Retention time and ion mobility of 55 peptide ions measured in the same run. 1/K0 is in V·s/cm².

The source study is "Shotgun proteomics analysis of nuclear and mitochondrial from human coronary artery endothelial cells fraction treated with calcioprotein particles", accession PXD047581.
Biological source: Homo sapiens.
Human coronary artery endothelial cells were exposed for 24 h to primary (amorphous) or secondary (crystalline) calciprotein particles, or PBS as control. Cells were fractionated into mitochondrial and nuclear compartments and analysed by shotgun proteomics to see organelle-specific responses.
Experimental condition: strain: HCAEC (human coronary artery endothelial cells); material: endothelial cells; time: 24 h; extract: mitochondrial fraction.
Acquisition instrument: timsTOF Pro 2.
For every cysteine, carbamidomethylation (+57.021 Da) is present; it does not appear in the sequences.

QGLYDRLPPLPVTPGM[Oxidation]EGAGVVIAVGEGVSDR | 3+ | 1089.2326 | 48.0 min | 1.075
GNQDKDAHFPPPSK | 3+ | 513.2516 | 7.9 min | 0.839
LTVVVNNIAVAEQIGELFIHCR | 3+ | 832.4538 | 51.9 min | 1.084
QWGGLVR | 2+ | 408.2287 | 18.5 min | 0.776
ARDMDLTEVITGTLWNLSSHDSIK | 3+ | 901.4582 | 51.1 min | 1.127
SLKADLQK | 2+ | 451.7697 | 8.2 min | 0.791
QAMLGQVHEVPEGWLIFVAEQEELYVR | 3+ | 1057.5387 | 52.1 min | 1.223
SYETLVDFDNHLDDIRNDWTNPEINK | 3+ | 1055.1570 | 44.2 min | 1.089
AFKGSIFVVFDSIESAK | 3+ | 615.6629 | 46.5 min | 0.834
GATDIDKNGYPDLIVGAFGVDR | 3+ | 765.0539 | 43.6 min | 1.043
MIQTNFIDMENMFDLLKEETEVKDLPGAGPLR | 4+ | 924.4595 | 52.2 min | 1.080
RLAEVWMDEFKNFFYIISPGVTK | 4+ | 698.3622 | 52.8 min | 0.909
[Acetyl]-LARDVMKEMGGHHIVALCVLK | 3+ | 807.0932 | 49.2 min | 1.046
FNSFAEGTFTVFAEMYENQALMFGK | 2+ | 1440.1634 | 53.7 min | 1.412
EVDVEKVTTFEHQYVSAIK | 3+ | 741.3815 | 34.2 min | 0.968
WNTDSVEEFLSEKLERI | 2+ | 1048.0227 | 48.8 min | 1.187
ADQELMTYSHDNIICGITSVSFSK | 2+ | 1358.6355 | 43.5 min | 1.342
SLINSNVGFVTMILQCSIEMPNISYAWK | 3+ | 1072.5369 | 54.4 min | 1.089
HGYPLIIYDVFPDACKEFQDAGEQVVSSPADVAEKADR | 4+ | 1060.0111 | 48.4 min | 1.133
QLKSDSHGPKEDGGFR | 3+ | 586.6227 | 7.6 min | 0.835
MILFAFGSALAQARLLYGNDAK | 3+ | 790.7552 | 49.5 min | 1.029
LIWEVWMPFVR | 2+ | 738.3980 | 52.9 min | 0.992
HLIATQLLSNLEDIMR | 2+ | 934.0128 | 51.2 min | 1.182
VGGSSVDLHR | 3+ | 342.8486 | 8.7 min | 0.682
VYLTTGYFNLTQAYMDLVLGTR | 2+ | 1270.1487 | 53.8 min | 1.332
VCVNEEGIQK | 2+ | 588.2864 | 12.5 min | 0.866
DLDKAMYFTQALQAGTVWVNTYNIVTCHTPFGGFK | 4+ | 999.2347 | 52.8 min | 1.131
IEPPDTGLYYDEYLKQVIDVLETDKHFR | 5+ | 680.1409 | 51.0 min | 0.901
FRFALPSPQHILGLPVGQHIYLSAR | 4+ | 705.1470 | 46.0 min | 0.950
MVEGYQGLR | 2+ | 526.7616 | 15.7 min | 0.840
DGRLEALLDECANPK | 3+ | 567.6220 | 29.4 min | 0.794
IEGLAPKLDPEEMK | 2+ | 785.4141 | 27.5 min | 1.038
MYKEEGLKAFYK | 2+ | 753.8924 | 17.0 min | 1.023
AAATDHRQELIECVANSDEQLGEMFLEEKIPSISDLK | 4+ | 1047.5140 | 50.7 min | 1.182
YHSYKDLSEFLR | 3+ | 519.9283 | 27.0 min | 0.816
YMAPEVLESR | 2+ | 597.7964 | 23.6 min | 0.884
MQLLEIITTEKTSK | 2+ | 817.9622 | 35.7 min | 1.069
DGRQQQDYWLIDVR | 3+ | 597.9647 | 35.1 min | 0.825
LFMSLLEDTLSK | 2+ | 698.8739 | 48.4 min | 0.978
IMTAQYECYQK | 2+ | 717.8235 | 15.7 min | 0.997
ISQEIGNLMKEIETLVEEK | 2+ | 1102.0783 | 52.5 min | 1.334
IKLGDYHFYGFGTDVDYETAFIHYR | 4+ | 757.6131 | 44.8 min | 0.939
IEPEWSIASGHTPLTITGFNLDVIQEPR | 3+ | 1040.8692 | 50.6 min | 1.062
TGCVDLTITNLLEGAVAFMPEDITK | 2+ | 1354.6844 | 54.4 min | 1.378
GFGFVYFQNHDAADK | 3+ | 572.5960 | 31.4 min | 0.811
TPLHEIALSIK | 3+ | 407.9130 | 26.3 min | 0.780
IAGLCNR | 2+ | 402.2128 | 10.1 min | 0.742
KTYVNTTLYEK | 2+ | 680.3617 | 13.4 min | 0.969
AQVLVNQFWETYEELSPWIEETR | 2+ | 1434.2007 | 53.1 min | 1.395
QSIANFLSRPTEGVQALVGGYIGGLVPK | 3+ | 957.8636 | 51.8 min | 1.202
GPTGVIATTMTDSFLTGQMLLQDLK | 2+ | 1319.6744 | 53.8 min | 1.400
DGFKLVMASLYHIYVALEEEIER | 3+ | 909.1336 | 54.6 min | 0.998
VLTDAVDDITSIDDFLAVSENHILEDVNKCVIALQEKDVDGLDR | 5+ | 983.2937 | 54.2 min | 1.129
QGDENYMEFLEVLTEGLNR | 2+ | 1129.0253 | 53.4 min | 1.231
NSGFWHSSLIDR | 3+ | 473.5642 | 25.8 min | 0.742